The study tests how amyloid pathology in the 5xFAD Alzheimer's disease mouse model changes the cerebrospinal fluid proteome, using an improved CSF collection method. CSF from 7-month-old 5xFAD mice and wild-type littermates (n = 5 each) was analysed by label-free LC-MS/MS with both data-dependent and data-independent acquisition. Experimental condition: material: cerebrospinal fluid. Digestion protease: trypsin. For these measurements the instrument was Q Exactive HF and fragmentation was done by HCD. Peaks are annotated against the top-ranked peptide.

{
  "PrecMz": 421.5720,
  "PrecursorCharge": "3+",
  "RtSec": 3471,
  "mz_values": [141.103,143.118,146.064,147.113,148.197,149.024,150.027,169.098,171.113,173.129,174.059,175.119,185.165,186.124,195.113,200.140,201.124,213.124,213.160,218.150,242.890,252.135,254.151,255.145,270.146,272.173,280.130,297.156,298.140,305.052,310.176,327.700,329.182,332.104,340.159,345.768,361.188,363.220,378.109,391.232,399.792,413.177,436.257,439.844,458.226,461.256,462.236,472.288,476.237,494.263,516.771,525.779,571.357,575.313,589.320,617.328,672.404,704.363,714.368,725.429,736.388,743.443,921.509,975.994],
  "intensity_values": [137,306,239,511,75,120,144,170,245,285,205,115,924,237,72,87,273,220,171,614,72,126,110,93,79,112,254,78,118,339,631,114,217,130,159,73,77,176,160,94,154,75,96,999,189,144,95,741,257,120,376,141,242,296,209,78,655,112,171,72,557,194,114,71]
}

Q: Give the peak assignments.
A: y1 +K (147.11); y2 +A (218.15); y4 +EE (476.24); y5 +L (589.32); y6 +F (736.39); y7 +K[+57.0215] (921.51); y7++ (461.26); y8++ +E (525.78); y9++ +V (575.31); b2 +LV (213.16); y2-H2O (200.14); y2-NH3 (201.12); y3-H2O (329.18); y4-H2O (458.23); y8-H2O++ (516.77); a2 (185.17); int(EK[+57.0215]F) (462.24)

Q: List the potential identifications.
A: LVEK[+57.0215]FLEEAK
Reliability: fairly confident